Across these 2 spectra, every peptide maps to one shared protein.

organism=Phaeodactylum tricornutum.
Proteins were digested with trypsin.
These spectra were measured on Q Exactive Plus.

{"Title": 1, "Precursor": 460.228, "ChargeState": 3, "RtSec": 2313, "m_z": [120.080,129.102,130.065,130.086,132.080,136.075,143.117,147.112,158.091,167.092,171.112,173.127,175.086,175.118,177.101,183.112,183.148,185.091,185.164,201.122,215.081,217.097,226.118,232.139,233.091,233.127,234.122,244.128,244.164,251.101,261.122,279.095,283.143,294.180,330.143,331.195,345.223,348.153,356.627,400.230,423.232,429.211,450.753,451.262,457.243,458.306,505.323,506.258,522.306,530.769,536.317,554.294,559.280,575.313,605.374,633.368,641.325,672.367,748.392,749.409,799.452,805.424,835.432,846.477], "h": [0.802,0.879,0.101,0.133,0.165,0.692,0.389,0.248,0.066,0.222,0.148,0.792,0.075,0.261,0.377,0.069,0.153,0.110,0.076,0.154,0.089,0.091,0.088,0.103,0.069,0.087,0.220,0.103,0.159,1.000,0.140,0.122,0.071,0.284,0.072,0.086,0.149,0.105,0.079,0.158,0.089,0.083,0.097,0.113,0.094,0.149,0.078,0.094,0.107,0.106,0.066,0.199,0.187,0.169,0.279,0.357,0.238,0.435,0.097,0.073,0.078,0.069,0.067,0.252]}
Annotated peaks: 175.12 = y1+ +R; 232.14 = y2+ +G; 345.22 = y3+ +I; 458.31 = y4+ +I; 605.37 = y5+ +F; 799.45 = y6+ +H(cam); 400.23 = y6++; 450.75 = y7++ +T; 530.77 = y8++ +C(cam); 559.28 = y9++ +G; 158.09 = y1-NH3+; 234.12 = a2+; 120.08 = immonium F
Proposed sequence: NFGC(cam)TH(cam)FIIGR (high, 90%)

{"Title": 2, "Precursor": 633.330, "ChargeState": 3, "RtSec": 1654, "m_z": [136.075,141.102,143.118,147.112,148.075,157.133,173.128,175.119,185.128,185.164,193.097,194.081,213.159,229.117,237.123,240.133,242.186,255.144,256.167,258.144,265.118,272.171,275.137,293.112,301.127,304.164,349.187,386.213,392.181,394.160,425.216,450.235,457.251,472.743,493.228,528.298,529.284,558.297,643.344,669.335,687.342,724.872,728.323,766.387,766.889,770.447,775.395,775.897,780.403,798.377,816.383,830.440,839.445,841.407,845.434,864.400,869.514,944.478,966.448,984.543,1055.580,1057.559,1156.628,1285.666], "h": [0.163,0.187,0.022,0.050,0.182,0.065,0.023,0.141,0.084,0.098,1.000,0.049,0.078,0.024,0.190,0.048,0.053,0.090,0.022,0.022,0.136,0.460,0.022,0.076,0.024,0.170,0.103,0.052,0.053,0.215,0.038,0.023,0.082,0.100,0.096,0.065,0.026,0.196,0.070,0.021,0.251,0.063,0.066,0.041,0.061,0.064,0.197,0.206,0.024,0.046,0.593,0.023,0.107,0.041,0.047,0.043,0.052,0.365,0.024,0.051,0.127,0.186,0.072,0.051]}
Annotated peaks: 175.12 = y1+ +R; 272.17 = y2+ +P; 386.21 = y3+ +N; 457.25 = y4+ +A; 558.30 = y5+ +T; 687.34 = y6+ +E; 816.38 = y7+ +E; 944.48 = y8+ +K; 472.74 = y8++; 1057.56 = y9+ +L; 529.28 = y9++; 1156.63 = y10+ +V; 1285.67 = y11+ +E; 643.34 = y11++; 724.87 = y12++ +Y; 775.40 = y13++ +T; 839.45 = y14++ +K; 349.19 = b2+ +(cam)-YK; 450.24 = b3+ +T; 841.41 = b6+ +YEV; 255.14 = y2-NH3+; 669.34 = y6-H2O+; 798.38 = y7-H2O+; 766.39 = y13-H2O++; 766.89 = y13-NH3++; 830.44 = y14-H2O++; 193.10 = a1+; 185.16 = int VL-CO; 213.16 = int VL; 229.12 = int EV; 237.12 = int TY-CO; 240.13 = int KE-H2O; 242.19 = int LK; 258.14 = int KE; 265.12 = int TY; 293.11 = int YE; 392.18 = int YEV; 394.16 = int TYE; 493.23 = int TYEV; 136.08 = immonium Y; 775.90 = y13++ isotope
Proposed sequence: (cam)-YKTYEVLKEETANPR (high, 85%) / another sequence or form (very low, 15%)

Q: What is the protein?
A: sulfate adenylyltransferase (PHATRDRAFT_42282, B7GA44).

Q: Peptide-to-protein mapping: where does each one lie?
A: YKTYEVLKEETANPR (235-249), NFGCTHFIIGR (276-286).

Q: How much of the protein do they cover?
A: The protein has 383 residues and they cover 26 of them (7%).